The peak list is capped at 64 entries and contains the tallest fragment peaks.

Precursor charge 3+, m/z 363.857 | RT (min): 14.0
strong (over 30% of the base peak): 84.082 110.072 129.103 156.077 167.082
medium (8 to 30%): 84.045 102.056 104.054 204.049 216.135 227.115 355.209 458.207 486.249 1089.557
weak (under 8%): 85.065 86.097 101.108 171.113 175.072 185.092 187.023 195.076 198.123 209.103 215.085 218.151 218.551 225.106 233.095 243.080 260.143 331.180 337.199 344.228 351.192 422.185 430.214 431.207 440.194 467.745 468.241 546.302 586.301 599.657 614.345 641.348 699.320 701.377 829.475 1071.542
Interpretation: EMKSKMKAH
Chance of being right: 0.99
Molecular formula: C45H80N14O13S2
Monoisotopic mass: 1088.5471 Da
Backbone bonds with an ion: 7 of 8
Precursor neutral mass: 1088.549 Da
Order not fixed by the main ion series: E1-M2
Fragment matches:
84.045 immonium E-18
84.082 immonium K-17
101.108 immonium K
102.056 a(1)
104.054 immonium M
110.072 immonium H
156.077 y(1)
209.103 y(2)-18
227.115 y(2)
233.095 a(2)
243.080 b(2)-18
331.180 internal-MKA
337.199 y(3)-18
344.228 internal-KSK
351.192 y(6)^2
355.209 y(3)
458.207 b(4)-18
467.745 b(8)^2
468.241 y(4)-18
486.249 y(4)
586.301 b(5)-18
614.345 y(5)
701.377 y(6)
829.475 y(7)
1089.557 precursor

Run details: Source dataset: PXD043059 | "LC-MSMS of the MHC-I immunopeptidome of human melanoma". The sample was prepared from Homo sapiens. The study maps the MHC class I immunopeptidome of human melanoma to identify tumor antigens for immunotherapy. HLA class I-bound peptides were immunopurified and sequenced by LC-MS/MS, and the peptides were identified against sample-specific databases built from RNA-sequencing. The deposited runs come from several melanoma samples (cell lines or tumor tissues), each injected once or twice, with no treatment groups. Prep note: protease digestion skipped. Instrument = orbitrap.